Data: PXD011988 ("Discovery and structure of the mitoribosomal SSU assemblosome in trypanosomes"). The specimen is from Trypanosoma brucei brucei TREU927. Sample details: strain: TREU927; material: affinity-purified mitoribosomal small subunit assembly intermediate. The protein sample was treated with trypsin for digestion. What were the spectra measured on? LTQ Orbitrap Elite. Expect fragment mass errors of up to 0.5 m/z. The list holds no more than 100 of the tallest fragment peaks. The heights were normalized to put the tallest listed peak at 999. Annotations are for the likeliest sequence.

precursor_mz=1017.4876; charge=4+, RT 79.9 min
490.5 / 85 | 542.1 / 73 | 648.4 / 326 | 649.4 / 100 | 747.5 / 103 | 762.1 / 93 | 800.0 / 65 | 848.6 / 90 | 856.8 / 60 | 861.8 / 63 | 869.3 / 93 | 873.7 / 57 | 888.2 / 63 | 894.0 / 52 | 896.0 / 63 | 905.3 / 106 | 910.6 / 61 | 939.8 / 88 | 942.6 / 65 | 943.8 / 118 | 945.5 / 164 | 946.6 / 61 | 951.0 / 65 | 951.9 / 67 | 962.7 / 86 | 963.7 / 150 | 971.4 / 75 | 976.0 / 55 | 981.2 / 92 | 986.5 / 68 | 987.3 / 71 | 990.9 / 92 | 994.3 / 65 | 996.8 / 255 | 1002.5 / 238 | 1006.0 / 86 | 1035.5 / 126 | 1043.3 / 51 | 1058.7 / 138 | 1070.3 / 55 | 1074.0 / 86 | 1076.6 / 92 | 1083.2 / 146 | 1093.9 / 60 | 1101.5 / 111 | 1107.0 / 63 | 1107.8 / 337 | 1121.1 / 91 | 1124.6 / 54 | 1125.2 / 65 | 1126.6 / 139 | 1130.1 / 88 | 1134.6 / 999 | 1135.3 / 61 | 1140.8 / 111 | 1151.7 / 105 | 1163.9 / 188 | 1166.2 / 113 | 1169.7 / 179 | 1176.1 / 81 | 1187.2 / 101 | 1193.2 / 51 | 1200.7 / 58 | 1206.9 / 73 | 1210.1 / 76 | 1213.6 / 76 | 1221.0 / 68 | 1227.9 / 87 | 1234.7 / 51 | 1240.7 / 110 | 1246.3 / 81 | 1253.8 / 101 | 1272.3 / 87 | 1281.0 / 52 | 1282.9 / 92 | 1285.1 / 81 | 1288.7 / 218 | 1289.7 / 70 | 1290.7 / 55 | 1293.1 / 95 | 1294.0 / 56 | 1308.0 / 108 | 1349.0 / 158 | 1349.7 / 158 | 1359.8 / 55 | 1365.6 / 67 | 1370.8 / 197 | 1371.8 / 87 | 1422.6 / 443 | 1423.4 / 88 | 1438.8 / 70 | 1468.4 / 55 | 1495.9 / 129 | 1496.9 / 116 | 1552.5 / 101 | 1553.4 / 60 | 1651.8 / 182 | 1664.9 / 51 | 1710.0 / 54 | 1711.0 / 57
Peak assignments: 490.5: y5, 648.4: y7, 747.5: y8, 848.6: y9, 963.7: y10, 1076.6: y11, 1370.8: y13, 951.9: y18++, 905.3: b15++, 962.7: b16++, 1083.2: b18++, 1151.7: b19++, 1349.0: b23++, 1422.6: b24++, 1552.5: b26++, 1035.5: b26+++, 1288.7: b34+++, 1058.7: y11-H2O, 1365.6: b11-NH3, 1134.6: b29-H2O+++, 1495.9: b25++ or b12, 649.4: y7 isotope, 1371.8: y13 isotope
Candidates:
#1 NFWMTAHC(+57.02)GNYIELADLQHPPSIFFLDTVSATGQGK as its M+1 isotope, 0.35
#2 NFWMTAHC(+57.02)GNYIELADLQ(+0.98)HPPSIFFLDTVSATGQGK, 0.15
#3 NFWMTAHC(+57.02)GN(+0.98)YIELADLQHPPSIFFLDTVSATGQGK, 0.10
#4 N(+0.98)FWMTAHC(+57.02)GNYIELADLQHPPSIFFLDTVSATGQGK, 0.05
#5 something unlisted, 0.35
Neutral mass: 4065.921 Da (M+1 peak)